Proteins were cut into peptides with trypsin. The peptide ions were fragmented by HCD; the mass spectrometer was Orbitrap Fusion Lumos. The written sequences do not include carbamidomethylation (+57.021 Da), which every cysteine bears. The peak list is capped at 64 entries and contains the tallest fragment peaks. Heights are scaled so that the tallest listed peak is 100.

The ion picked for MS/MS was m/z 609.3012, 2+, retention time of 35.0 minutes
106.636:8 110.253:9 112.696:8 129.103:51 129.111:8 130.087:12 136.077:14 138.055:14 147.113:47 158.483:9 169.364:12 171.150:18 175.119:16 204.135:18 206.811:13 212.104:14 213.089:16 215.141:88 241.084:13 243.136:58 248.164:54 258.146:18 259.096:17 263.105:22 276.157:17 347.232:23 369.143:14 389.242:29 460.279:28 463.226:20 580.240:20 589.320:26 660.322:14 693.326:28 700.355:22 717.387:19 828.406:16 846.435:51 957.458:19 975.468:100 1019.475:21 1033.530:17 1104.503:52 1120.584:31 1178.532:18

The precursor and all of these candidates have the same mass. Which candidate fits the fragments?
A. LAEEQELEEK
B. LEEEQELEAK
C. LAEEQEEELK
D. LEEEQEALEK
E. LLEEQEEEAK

Best fit: D
For the b and y ions, the match counts are 3 for A, 8 for B, 3 for C, 10 for D and 2 for E.

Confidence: secure
Identified fragments: 147.113 = y1 | 276.157 = y2 | 389.242 = y3 | 460.279 = y4 | 589.320 = y5 | 717.387 = y6 | 846.435 = y7 | 975.468 = y8 | 1104.503 = y9 | 243.136 = b2 | 129.103 = y1-H2O | 130.087 = y1-NH3 | 258.146 = y2-H2O | 700.355 = y6-NH3 | 828.406 = y7-H2O | 957.458 = y8-H2O | 215.141 = a2 | 241.084 = internal EE-H2O | 259.096 = internal EE